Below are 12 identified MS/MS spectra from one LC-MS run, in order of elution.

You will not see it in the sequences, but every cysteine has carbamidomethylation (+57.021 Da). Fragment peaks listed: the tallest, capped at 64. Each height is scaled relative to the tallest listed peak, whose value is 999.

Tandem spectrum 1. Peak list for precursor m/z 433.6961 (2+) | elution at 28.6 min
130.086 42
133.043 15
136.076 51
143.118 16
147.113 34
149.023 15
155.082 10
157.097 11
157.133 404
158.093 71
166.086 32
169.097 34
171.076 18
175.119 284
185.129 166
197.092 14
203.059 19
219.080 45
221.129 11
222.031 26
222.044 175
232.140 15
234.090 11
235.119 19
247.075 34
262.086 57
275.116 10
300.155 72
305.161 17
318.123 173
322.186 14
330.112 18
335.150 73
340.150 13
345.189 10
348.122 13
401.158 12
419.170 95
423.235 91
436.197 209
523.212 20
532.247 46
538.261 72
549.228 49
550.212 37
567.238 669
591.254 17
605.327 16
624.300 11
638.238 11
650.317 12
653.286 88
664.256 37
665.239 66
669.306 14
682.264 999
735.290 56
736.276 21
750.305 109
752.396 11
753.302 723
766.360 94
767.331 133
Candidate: LADMTCR (confident, 99%)
Peak annotations:
130.086 42 none
133.043 15 C(cam) immonium
136.076 51 none
143.118 16 none
147.113 34 none
149.023 15 none
155.082 10 none
157.097 11 none
157.133 404 a2
158.093 71 y1-NH3
166.086 32 none
169.097 34 none
171.076 18 none
175.119 284 y1
185.129 166 b2
197.092 14 none
203.059 19 none
219.080 45 DM-CO internal
221.129 11 none
222.031 26 none
222.044 175 none
232.140 15 none
234.090 11 TC-CO internal
235.119 19 none
247.075 34 DM internal
262.086 57 TC internal
275.116 10 y4-H2O^2+
300.155 72 b3
305.161 17 none
318.123 173 y2-NH3
322.186 14 none
330.112 18 DMT-H2O internal
335.150 73 y2
340.150 13 none
345.189 10 none
348.122 13 DMT internal
401.158 12 none
419.170 95 y3-NH3
423.235 91 none
436.197 209 y3
523.212 20 none
532.247 46 b5
538.261 72 none
549.228 49 y4-H2O
550.212 37 y4-NH3
567.238 669 y4
591.254 17 none
605.327 16 none
624.300 11 none
638.238 11 none
650.317 12 none
653.286 88 none
664.256 37 y5-H2O
665.239 66 y5-NH3
669.306 14 none
682.264 999 y5
735.290 56 y6-H2O
736.276 21 y6-NH3
750.305 109 none
752.396 11 none
753.302 723 y6
766.360 94 none
767.331 133 none

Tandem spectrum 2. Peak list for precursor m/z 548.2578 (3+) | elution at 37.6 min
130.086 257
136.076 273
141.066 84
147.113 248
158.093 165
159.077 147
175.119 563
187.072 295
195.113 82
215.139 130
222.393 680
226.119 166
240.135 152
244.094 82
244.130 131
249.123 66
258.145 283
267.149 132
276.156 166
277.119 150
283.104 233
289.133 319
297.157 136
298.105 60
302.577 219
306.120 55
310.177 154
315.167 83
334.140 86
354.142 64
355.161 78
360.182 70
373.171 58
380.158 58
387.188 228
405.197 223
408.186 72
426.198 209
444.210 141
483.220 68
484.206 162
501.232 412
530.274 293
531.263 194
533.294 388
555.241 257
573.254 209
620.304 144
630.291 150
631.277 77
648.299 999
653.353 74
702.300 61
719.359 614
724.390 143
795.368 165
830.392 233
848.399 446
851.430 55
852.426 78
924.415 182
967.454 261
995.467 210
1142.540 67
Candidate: KGEGEFFEADKEEK (confident, 99%)
Peak annotations:
130.086 257 y1-NH3
136.076 273 none
141.066 84 none
147.113 248 y1
158.093 165 none
159.077 147 GE-CO internal
175.119 563 none
187.072 295 GE internal
195.113 82 none
215.139 130 none
222.393 680 none
226.119 166 none
240.135 152 none
244.094 82 GEG internal
244.130 131 DK internal
249.123 66 EF-CO internal
258.145 283 y2-H2O
267.149 132 y4^2+
276.156 166 y2
277.119 150 EF internal
283.104 233 none
289.133 319 none
297.157 136 b3-H2O
298.105 60 none
302.577 219 none
306.120 55 none
310.177 154 none
315.167 83 b3
334.140 86 GEF internal
354.142 64 none
355.161 78 b4-NH3
360.182 70 y6^2+
373.171 58 DKE internal
380.158 58 none
387.188 228 y3-H2O
405.197 223 y3
408.186 72 none
426.198 209 none
444.210 141 EADK internal
483.220 68 b5-H2O
484.206 162 b5-NH3
501.232 412 b5
530.274 293 none
531.263 194 none
533.294 388 y4
555.241 257 none
573.254 209 none
620.304 144 a6
630.291 150 b6-H2O
631.277 77 b6-NH3
648.299 999 b6
653.353 74 none
702.300 61 none
719.359 614 y6
724.390 143 none
795.368 165 b7
830.392 233 y7-H2O
848.399 446 y7
851.430 55 none
852.426 78 none
924.415 182 b8
967.454 261 none
995.467 210 y8
1142.540 67 y9

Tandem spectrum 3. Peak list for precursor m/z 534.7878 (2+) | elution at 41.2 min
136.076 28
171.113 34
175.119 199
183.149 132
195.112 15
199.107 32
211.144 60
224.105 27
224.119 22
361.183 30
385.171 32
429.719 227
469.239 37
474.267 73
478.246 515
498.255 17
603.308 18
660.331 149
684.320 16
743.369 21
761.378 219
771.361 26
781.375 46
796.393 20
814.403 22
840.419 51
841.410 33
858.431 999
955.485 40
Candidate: IPPTGEIADR (confident, 99%)
Peak annotations:
136.076 28 none
171.113 34 PT-CO internal
175.119 199 y1
183.149 132 a2
195.112 15 PP internal
199.107 32 PT internal
211.144 60 b2
224.105 27 none
224.119 22 none
361.183 30 y3
385.171 32 PTGE internal
429.719 227 y8^2+
469.239 37 y9-H2O^2+
474.267 73 y4
478.246 515 y9^2+
498.255 17 PTGEI internal
603.308 18 y5
660.331 149 y6
684.320 16 none
743.369 21 y7-H2O
761.378 219 y7
771.361 26 none
781.375 46 none
796.393 20 none
814.403 22 none
840.419 51 y8-H2O
841.410 33 y8-NH3
858.431 999 y8
955.485 40 y9

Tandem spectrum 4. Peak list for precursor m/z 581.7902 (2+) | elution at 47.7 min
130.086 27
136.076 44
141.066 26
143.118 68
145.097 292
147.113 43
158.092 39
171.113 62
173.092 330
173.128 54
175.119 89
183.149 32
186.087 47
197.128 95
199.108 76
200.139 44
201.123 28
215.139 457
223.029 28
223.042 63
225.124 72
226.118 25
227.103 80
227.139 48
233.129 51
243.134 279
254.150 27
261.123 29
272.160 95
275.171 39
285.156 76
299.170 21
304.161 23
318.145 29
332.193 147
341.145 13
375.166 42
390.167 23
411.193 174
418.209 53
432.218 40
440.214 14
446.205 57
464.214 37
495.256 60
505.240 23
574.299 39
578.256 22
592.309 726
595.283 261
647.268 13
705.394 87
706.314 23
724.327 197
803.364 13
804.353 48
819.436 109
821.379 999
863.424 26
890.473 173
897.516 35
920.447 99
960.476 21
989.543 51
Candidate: ELVPEYQER (confident, 99%)
Peak annotations:
130.086 27 none
136.076 44 Y immonium
141.066 26 none
143.118 68 none
145.097 292 none
147.113 43 none
158.092 39 y1-NH3
171.113 62 none
173.092 330 none
173.128 54 none
175.119 89 y1
183.149 32 none
186.087 47 none
197.128 95 VP internal
199.108 76 PE-CO internal
200.139 44 none
201.123 28 none
215.139 457 a2
223.029 28 none
223.042 63 none
225.124 72 b2-H2O
226.118 25 none
227.103 80 PE internal
227.139 48 none
233.129 51 none
243.134 279 b2
254.150 27 none
261.123 29 none
272.160 95 none
275.171 39 none
285.156 76 none
299.170 21 none
304.161 23 y2
318.145 29 none
332.193 147 none
341.145 13 none
375.166 42 none
390.167 23 PEY internal
411.193 174 y6^2+
418.209 53 none
432.218 40 y3
440.214 14 none
446.205 57 none
464.214 37 none
495.256 60 none
505.240 23 none
574.299 39 none
578.256 22 y4-NH3
592.309 726 none
595.283 261 y4
647.268 13 PEYQE internal
705.394 87 none
706.314 23 y5-H2O
724.327 197 y5
803.364 13 y6-H2O
804.353 48 y6-NH3
819.436 109 none
821.379 999 y6
863.424 26 none
890.473 173 none
897.516 35 none
920.447 99 y7
960.476 21 none
989.543 51 none
Probably co-isolated: TAVANIPYGGAK, charge 2, m/z 581.32; its peaks: y1 147.113, b2 173.092, b3 272.160, y3 275.171, y4 332.193, y5 495.256, y6 592.309, y7 705.394, y8 819.436, y9 890.473, y10 989.543

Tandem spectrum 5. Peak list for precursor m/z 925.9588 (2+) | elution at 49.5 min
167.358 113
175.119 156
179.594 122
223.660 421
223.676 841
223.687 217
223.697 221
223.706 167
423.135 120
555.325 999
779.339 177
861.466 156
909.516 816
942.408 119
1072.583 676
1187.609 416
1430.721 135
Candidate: LFCDKDYPEKPPSVR (fairly confident, 90%)
Peak annotations:
167.358 113 none
175.119 156 y1
179.594 122 none
223.660 421 none
223.676 841 none
223.687 217 none
223.697 221 none
223.706 167 none
423.135 120 FCD internal
555.325 999 y5
779.339 177 b6
861.466 156 none
909.516 816 y8
942.408 119 b7
1072.583 676 y9
1187.609 416 y10
1430.721 135 y12

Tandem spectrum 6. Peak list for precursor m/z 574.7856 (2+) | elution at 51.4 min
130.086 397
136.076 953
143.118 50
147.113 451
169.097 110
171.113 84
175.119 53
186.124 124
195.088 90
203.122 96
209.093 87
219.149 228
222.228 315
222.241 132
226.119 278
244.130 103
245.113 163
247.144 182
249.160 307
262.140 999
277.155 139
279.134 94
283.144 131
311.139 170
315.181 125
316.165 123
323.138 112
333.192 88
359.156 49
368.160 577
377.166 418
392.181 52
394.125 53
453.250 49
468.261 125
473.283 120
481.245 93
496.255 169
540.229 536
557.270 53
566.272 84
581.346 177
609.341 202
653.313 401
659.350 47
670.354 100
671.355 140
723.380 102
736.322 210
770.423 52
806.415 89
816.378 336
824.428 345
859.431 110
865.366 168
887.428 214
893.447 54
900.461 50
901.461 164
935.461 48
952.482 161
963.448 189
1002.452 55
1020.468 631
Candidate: KGFYLYDDK (confident, 99%)
Peak annotations:
130.086 397 y1-NH3
136.076 953 Y immonium
143.118 50 none
147.113 451 y1
169.097 110 b2-NH3
171.113 84 none
175.119 53 none
186.124 124 b2
195.088 90 none
203.122 96 none
209.093 87 none
219.149 228 none
222.228 315 none
222.241 132 none
226.119 278 none
244.130 103 y2-H2O
245.113 163 y2-NH3
247.144 182 none
249.160 307 YL-CO internal
262.140 999 y2
277.155 139 YL internal
279.134 94 none
283.144 131 FY-CO internal
311.139 170 FY internal
315.181 125 b3-H2O
316.165 123 b3-NH3
323.138 112 none
333.192 88 b3
359.156 49 y3-H2O
368.160 577 GFY internal
377.166 418 y3
392.181 52 LYD internal
394.125 53 YDD internal
453.250 49 none
468.261 125 a4
473.283 120 none
481.245 93 GFYL internal
496.255 169 b4
540.229 536 y4
557.270 53 none
566.272 84 parent-NH3^2+
581.346 177 a5
609.341 202 b5
653.313 401 y5
659.350 47 none
670.354 100 none
671.355 140 none
723.380 102 none
736.322 210 none
770.423 52 none
806.415 89 none
816.378 336 y6
824.428 345 none
859.431 110 a7
865.366 168 none
887.428 214 b7
893.447 54 none
900.461 50 none
901.461 164 none
935.461 48 none
952.482 161 none
963.448 189 y7
1002.452 55 b8
1020.468 631 y8

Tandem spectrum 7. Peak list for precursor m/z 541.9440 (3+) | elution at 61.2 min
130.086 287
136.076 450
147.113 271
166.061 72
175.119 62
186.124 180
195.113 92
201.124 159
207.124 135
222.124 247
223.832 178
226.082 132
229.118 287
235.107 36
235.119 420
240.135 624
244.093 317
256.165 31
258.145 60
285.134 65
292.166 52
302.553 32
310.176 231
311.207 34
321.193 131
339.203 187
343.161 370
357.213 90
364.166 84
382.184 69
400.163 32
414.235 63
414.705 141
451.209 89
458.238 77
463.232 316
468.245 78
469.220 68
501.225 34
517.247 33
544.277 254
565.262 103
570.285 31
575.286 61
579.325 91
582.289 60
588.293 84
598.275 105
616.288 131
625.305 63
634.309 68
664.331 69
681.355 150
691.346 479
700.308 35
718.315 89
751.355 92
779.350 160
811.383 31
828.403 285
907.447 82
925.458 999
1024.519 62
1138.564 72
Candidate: EKVENVPHFSFYK (confident, 99%)
Peak annotations:
130.086 287 y1-NH3
136.076 450 Y immonium
147.113 271 y1
166.061 72 none
175.119 62 none
186.124 180 none
195.113 92 none
201.124 159 VE-CO internal
207.124 135 none
222.124 247 none
223.832 178 none
226.082 132 EN-H2O internal
229.118 287 VE internal
235.107 36 FS internal
235.119 420 b4-NH3^2+
240.135 624 b2-H2O
244.093 317 EN internal
256.165 31 none
258.145 60 b2
285.134 65 HF internal
292.166 52 y2-H2O
302.553 32 none
310.176 231 y2
311.207 34 none
321.193 131 none
339.203 187 b3-H2O
343.161 370 VEN internal
357.213 90 b3
364.166 84 none
382.184 69 none
400.163 32 none
414.235 63 none
414.705 141 y6^2+
451.209 89 none
458.238 77 b8-H2O^2+
463.232 316 y7^2+
468.245 78 b4-H2O
469.220 68 PHFS internal
501.225 34 none
517.247 33 none
544.277 254 y4
565.262 103 none
570.285 31 none
575.286 61 b10-H2O^2+
579.325 91 none
582.289 60 b5-H2O
588.293 84 none
598.275 105 none
616.288 131 PHFSF internal
625.305 63 y10-H2O^2+
634.309 68 y10^2+
664.331 69 none
681.355 150 b6-H2O
691.346 479 y5
700.308 35 none
718.315 89 none
751.355 92 none
779.350 160 PHFSFY internal
811.383 31 y6-NH3
828.403 285 y6
907.447 82 y7-H2O
925.458 999 y7
1024.519 62 y8
1138.564 72 y9

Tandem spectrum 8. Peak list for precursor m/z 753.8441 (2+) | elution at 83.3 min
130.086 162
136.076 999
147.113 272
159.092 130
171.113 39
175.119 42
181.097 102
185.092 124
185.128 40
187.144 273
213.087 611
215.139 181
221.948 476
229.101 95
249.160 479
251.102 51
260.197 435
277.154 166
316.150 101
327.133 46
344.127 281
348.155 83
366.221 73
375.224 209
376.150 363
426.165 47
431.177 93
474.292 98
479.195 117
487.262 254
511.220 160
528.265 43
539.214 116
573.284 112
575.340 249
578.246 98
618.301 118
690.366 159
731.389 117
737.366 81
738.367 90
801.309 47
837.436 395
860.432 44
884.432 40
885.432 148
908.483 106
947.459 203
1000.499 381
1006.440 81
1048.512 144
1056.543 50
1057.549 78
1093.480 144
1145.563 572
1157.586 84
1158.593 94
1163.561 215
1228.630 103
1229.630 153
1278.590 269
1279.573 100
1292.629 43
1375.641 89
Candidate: MPDYYFDTVDLK (confident, 99%)
Peak annotations:
130.086 162 y1-NH3
136.076 999 Y immonium
147.113 272 y1
159.092 130 none
171.113 39 none
175.119 42 none
181.097 102 none
185.092 124 PD-CO internal
185.128 40 none
187.144 273 none
213.087 611 PD internal
215.139 181 none
221.948 476 none
229.101 95 b2
249.160 479 none
251.102 51 none
260.197 435 y2
277.154 166 none
316.150 101 DTV internal
327.133 46 YY internal
344.127 281 b3
348.155 83 none
366.221 73 none
375.224 209 y3
376.150 363 PDY internal
426.165 47 YFD internal
431.177 93 DTVD internal
474.292 98 y4
479.195 117 none
487.262 254 none
511.220 160 none
528.265 43 none
539.214 116 PDYY internal
573.284 112 y9-H2O^2+
575.340 249 y5
578.246 98 none
618.301 118 none
690.366 159 y6
731.389 117 none
737.366 81 none
738.367 90 none
801.309 47 PDYYFD internal
837.436 395 y7
860.432 44 none
884.432 40 none
885.432 148 none
908.483 106 none
947.459 203 none
1000.499 381 y8
1006.440 81 none
1048.512 144 none
1056.543 50 none
1057.549 78 none
1093.480 144 none
1145.563 572 none
1157.586 84 none
1158.593 94 none
1163.561 215 y9
1228.630 103 none
1229.630 153 none
1278.590 269 y10
1279.573 100 none
1292.629 43 none
1375.641 89 y11

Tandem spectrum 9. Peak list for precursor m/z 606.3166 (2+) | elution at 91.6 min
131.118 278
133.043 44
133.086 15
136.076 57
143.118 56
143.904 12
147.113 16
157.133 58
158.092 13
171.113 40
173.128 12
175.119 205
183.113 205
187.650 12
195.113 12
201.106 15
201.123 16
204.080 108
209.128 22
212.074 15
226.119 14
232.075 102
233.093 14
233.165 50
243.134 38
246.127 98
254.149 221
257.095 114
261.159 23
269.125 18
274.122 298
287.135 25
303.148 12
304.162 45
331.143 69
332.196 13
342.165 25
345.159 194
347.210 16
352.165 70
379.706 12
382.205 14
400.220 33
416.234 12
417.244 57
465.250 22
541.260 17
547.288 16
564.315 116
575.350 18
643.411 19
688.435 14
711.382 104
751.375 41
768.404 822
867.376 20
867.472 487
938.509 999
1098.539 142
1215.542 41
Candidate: LCAVGFFLER (confident, 99%)
Peak annotations:
131.118 278 none
133.043 44 C(cam) immonium
133.086 15 none
136.076 57 none
143.118 56 AV-CO internal
143.904 12 none
147.113 16 none
157.133 58 none
158.092 13 y1-NH3
171.113 40 AV internal
173.128 12 none
175.119 205 y1
183.113 205 none
187.650 12 none
195.113 12 none
201.106 15 none
201.123 16 none
204.080 108 CA-CO internal
209.128 22 none
212.074 15 none
226.119 14 none
232.075 102 CA internal
233.093 14 none
233.165 50 FL-CO internal
243.134 38 LE internal
246.127 98 a2
254.149 221 none
257.095 114 none
261.159 23 FL internal
269.125 18 none
274.122 298 b2
287.135 25 y2-NH3
303.148 12 none
304.162 45 y2
331.143 69 CAV internal
332.196 13 none
342.165 25 none
345.159 194 b3
347.210 16 none
352.165 70 GFF internal
379.706 12 none
382.205 14 none
400.220 33 y3-NH3
416.234 12 none
417.244 57 y3
465.250 22 GFFL internal
541.260 17 y9-NH3^2+
547.288 16 y4-NH3
564.315 116 y4
575.350 18 none
643.411 19 none
688.435 14 none
711.382 104 y5
751.375 41 y6-NH3
768.404 822 y6
867.376 20 none
867.472 487 y7
938.509 999 y8
1098.539 142 y9
1215.542 41 none

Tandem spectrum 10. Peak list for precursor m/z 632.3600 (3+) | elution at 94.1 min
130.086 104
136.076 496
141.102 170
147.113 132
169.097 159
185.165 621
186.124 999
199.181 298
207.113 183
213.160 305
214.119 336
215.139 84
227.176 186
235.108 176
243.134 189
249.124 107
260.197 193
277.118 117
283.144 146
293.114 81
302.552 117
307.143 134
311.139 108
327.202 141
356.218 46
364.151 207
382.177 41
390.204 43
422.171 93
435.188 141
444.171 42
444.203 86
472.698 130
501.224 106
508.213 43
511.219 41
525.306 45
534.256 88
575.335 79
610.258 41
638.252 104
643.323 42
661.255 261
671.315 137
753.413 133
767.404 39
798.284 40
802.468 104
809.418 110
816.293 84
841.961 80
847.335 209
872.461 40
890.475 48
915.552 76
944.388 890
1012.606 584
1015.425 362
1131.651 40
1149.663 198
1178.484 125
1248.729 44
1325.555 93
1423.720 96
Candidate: IVAYEAVHPISNLLDLK (confident, 99%)
Peak annotations:
130.086 104 y1-NH3
136.076 496 Y immonium
141.102 170 none
147.113 132 y1
169.097 159 none
185.165 621 a2
186.124 999 none
199.181 298 none
207.113 183 none
213.160 305 b2
214.119 336 none
215.139 84 none
227.176 186 none
235.108 176 none
243.134 189 none
249.124 107 none
260.197 193 y2
277.118 117 none
283.144 146 none
293.114 81 none
302.552 117 none
307.143 134 none
311.139 108 none
327.202 141 none
356.218 46 none
364.151 207 AYE internal
382.177 41 none
390.204 43 none
422.171 93 none
435.188 141 AYEA internal
444.171 42 none
444.203 86 none
472.698 130 none
501.224 106 none
508.213 43 none
511.219 41 none
525.306 45 PISNL internal
534.256 88 none
575.335 79 y10^2+
610.258 41 none
638.252 104 none
643.323 42 none
661.255 261 none
671.315 137 none
753.413 133 none
767.404 39 none
798.284 40 none
802.468 104 y7
809.418 110 none
816.293 84 none
841.961 80 y15^2+
847.335 209 none
872.461 40 none
890.475 48 none
915.552 76 y8
944.388 890 none
1012.606 584 y9
1015.425 362 none
1131.651 40 y10-H2O
1149.663 198 y10
1178.484 125 none
1248.729 44 y11
1325.555 93 none
1423.720 96 none
Probably co-isolated: NVLLEFYAPWCGHCK, charge 3, m/z 631.96; its peaks: b2 214.119, y2 307.143, b3 327.202, y3 444.203, y4 501.224, y5 661.255, y6 847.335, y7 944.388, y8 1015.425, y9 1178.484, y10 1325.555

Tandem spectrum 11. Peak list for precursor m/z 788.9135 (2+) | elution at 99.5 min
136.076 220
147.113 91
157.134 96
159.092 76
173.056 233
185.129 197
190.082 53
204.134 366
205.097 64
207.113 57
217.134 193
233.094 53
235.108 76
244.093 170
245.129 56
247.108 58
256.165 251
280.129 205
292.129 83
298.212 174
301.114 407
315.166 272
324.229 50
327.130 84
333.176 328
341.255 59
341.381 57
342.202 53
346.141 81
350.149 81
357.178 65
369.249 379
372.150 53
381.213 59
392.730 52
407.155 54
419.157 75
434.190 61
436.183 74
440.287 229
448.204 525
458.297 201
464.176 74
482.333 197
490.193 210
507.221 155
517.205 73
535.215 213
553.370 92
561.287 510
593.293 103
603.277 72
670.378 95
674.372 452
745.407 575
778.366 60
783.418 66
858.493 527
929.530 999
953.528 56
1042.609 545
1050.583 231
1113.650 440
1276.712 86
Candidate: GDQYAIALALLDEGK (confident, 99%)
Peak annotations:
136.076 220 Y immonium
147.113 91 y1
157.134 96 AI-CO internal
159.092 76 none
173.056 233 b2
185.129 197 AI internal
190.082 53 none
204.134 366 y2
205.097 64 none
207.113 57 YA-CO internal
217.134 193 none
233.094 53 none
235.108 76 YA internal
244.093 170 DQ internal
245.129 56 none
247.108 58 none
256.165 251 AIA internal
280.129 205 none
292.129 83 QY internal
298.212 174 IAL internal
301.114 407 b3
315.166 272 y3-H2O
324.229 50 none
327.130 84 none
333.176 328 y3
341.255 59 none
341.381 57 none
342.202 53 LLD internal
346.141 81 none
350.149 81 none
357.178 65 none
369.249 379 AIAL internal
372.150 53 none
381.213 59 none
392.730 52 none
407.155 54 DQY internal
419.157 75 none
434.190 61 none
436.183 74 a4
440.287 229 none
448.204 525 y4
458.297 201 none
464.176 74 b4
482.333 197 none
490.193 210 none
507.221 155 a5
517.205 73 b5-H2O
535.215 213 b5
553.370 92 none
561.287 510 y5
593.293 103 none
603.277 72 none
670.378 95 none
674.372 452 y6
745.407 575 y7
778.366 60 none
783.418 66 none
858.493 527 y8
929.530 999 y9
953.528 56 none
1042.609 545 y10
1050.583 231 none
1113.650 440 y11
1276.712 86 y12

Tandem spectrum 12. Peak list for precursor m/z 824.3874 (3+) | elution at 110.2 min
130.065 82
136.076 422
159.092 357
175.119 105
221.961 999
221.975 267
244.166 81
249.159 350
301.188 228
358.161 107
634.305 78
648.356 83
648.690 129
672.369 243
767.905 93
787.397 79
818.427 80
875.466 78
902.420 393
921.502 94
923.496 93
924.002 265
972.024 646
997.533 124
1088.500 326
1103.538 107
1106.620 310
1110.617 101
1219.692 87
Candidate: YLDELILYDNMWDDGNSLGPK (fairly confident, 90%)
Peak annotations:
130.065 82 none
136.076 422 Y immonium
159.092 357 W immonium
175.119 105 none
221.961 999 none
221.975 267 none
244.166 81 y2
249.159 350 a2
301.188 228 y3
358.161 107 LDE internal
634.305 78 b5
648.356 83 none
648.690 129 none
672.369 243 y7
767.905 93 none
787.397 79 y8
818.427 80 none
875.466 78 none
902.420 393 y9
921.502 94 none
923.496 93 none
924.002 265 none
972.024 646 none
997.533 124 none
1088.500 326 y10
1103.538 107 none
1106.620 310 none
1110.617 101 none
1219.692 87 none

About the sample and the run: The sample analysed here came from Cajanus cajan. Sample conditions: material: leaf. The digestion used trypsin. What were the spectra measured on? Q Exactive HF.